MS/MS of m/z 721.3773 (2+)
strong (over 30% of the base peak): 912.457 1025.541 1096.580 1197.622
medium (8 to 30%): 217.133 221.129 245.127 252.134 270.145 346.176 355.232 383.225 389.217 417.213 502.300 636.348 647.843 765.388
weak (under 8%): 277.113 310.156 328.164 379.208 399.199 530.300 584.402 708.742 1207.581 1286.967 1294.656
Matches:
1) FPTAIFESK(ac)GFR	99%
Mass error: -0.1 ppm | Matched intensity: 90% | Bonds covered: 8 of 11 | Species: Homo sapiens | Neutral mass: 1440.740 Da | Residues the ladder does not order: S8-K9, G10-R12
Fragment ions:
m/z 217.13: a2
m/z 245.13: b2
m/z 252.13: internal-PTA-H2O
m/z 270.15: internal-PTA
m/z 328.16: b3-H2O
m/z 346.18: b3
m/z 379.21: y3
m/z 383.23: internal-PTAI
m/z 389.22: a4
m/z 399.20: b4-H2O
m/z 417.21: b4
m/z 502.30: a5
m/z 530.30: b5
m/z 636.35: y5
m/z 647.84: y11 2+
m/z 765.39: y6
m/z 912.46: y7
m/z 1025.54: y8
m/z 1096.58: y9
m/z 1197.62: y10

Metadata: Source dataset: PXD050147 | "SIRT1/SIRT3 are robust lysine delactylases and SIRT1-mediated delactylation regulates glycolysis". The sample was obtained from Homo sapiens. Conditions of this sample: strain: HepG2; material: cells; health: hepatoblastoma; genotype: wild type; extract: lysine acetylation peptide enrichment (pan anti-Kac). Proteins were subjected to digestion with trypsin. Mass spectrometer: Q Exactive HF. Fragmentation method: HCD.